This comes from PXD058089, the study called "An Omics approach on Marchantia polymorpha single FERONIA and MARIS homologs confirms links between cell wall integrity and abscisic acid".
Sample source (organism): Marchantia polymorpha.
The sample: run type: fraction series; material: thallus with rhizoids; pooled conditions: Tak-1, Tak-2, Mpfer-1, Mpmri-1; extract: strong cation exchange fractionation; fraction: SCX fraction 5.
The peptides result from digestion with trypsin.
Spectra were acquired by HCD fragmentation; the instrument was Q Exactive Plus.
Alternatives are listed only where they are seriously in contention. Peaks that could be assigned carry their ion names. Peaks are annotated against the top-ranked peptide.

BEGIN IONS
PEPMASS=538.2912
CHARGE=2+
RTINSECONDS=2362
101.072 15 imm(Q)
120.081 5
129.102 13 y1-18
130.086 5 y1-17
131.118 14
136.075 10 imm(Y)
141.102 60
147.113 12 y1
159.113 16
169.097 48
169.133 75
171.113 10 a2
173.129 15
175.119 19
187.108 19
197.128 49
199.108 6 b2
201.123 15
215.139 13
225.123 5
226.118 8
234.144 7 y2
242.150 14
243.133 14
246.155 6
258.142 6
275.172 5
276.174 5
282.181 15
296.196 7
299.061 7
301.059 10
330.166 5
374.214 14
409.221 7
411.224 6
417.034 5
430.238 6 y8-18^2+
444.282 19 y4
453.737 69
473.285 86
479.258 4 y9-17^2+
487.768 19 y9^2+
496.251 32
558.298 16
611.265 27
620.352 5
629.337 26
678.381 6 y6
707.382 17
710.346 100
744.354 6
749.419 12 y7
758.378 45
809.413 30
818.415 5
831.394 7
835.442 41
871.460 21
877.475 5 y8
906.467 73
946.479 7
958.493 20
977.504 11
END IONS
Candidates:
1. TPQAAYPLSK (strong)
Modifications: none | Molecular formula: C49H78N12O15 | Matched intensity: 12% | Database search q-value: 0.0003 | Organism: Marchantia polymorpha | Neutral mass: 1074.568 Da | Stretches of unproven order: A5-Y6, P7-L8